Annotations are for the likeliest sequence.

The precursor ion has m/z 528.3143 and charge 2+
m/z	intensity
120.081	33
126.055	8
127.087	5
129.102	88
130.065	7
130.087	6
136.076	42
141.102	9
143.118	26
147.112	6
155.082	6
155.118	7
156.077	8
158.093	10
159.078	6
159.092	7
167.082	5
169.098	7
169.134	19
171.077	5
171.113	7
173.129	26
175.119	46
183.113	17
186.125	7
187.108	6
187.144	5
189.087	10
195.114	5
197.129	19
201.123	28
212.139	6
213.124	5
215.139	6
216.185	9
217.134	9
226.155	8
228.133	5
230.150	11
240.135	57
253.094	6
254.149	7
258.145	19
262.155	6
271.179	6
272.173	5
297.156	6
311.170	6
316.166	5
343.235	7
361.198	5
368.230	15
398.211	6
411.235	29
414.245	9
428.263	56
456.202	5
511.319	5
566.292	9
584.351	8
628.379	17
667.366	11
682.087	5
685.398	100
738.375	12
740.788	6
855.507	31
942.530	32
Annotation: 175.119 -> y1, 428.263 -> y4, 685.398 -> y7, 855.507 -> y9, 942.530 -> y10, 201.123 -> b2, 258.145 -> b3, 158.093 -> y1-NH3, 411.235 -> y4-NH3, 183.113 -> b2-H2O, 240.135 -> b3-H2O, 173.129 -> a2, 230.150 -> a3, 143.118 -> internal GI-CO, 159.078 -> internal GT, 169.134 -> internal VP-CO, 171.113 -> internal GI, 197.129 -> internal VP, 228.133 -> internal GIG, 254.149 -> internal PVG
Candidates:
#1 ISGIGTVPVGR	99%
Chemical formula: C46H82N14O14
Calculated monoisotopic mass: 1054.6135 Da
Error: +0.5 ppm
Matched intensity: 53%
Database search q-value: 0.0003
Measured neutral mass: 1054.614 Da
Order taken from the database: G5-V7, P8-G10

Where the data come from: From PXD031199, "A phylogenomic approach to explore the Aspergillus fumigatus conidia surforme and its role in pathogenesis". Recorded for this sample: material: conidial surface peptides (trypsin shaving); medium: potato dextrose agar. The protein sample was treated with trypsin for digestion. Mass spectrometer: Q Exactive HF.